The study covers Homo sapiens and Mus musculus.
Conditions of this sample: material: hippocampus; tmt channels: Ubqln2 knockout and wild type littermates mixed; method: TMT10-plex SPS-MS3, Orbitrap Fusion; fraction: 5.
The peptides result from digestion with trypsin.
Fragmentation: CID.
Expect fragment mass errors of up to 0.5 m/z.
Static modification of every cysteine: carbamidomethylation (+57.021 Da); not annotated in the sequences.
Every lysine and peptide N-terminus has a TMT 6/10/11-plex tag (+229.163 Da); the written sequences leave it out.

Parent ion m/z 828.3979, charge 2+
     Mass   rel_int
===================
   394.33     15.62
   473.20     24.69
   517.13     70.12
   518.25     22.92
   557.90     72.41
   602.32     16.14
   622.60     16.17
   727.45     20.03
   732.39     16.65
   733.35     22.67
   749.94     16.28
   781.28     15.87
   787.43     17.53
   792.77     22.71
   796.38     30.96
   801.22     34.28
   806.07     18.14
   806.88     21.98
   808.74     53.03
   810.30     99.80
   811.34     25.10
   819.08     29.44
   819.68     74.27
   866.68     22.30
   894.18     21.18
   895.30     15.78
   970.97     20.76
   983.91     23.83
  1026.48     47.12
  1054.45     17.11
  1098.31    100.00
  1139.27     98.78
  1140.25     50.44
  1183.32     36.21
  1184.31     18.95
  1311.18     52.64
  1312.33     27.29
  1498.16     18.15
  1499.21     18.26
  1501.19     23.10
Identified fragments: 1139.27 [y9] | 819.68 [parent-18^2] | 517.13 [b3] | 1311.18 [y11] | 1140.25 [y9+i] | 1026.48 [y8] | 1183.32 [b8] | 1312.33 [y11+i] | 473.20 [y4] | 518.25 [b3+i] | 894.18 [b6] | 1184.31 [b8+i] | 1054.45 [b7] | 602.32 [y5 or a4]
Peptide: DGDITYCELNAR
Probability correct: 99%
Other possibilities: none in contention
Modifications: only the fixed ones | Theoretical neutral mass: 1654.7824 Da | Observed mass: 1654.781 Da | Order not shown by the fragments: G2-D3, T5-Y6, L9-R12